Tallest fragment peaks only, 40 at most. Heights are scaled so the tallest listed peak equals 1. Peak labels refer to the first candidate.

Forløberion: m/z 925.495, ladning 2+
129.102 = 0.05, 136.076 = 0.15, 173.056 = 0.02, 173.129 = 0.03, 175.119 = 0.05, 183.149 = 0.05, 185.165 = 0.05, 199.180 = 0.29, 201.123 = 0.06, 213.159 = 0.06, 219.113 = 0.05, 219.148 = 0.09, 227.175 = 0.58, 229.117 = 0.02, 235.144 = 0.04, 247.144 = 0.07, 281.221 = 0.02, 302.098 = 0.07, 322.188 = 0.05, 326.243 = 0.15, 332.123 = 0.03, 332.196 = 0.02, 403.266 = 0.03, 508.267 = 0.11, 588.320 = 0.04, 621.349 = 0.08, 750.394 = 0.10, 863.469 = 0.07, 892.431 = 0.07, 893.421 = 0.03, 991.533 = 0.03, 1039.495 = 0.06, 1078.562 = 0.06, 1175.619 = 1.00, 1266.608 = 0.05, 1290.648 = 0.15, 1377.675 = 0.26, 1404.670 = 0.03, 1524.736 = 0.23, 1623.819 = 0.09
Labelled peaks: 175.119 [y1] | 185.165 [int LV-28] | 199.180 [a2] | 213.159 [int LV] | 219.148 [int VF-28] | 227.175 [b2] | 247.144 [int VF] | 322.188 [y2] | 326.243 [b3] | 508.267 [y3] | 588.320 [y9^2+] | 621.349 [y4] | 750.394 [y5] | 863.469 [y6] | 991.533 [y7] | 1078.562 [y8] | 1175.619 [y9] | 1290.648 [y10] | 1377.675 [y11] | 1524.736 [y12] | 1623.819 [y13]
Putative IDs:
1. ILVFSDPSQIEIWFR | 0.99
Chemical formula: C89H132N20O23
Calculated mass: 1848.9774 Da
Matched intensity: 81%
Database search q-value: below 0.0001
From protein: CppA family protein (IGS65_005875, A0AAX1K0A5)
Position in protein: 235-249
Taxon: Streptococcus mutans
Residues the ladder does not order: none

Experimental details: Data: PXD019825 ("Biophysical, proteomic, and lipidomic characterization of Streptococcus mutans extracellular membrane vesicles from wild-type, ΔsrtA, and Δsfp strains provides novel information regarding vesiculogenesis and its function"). Sampled organism(s): Streptococcus mutans serotype C. Experimental condition: material: cytoplasmic membrane; medium: Terleckyj defined medium; genotype: srtA deletion. Protein cleavage by trypsin. Mass spectrometer: Q Exactive HF.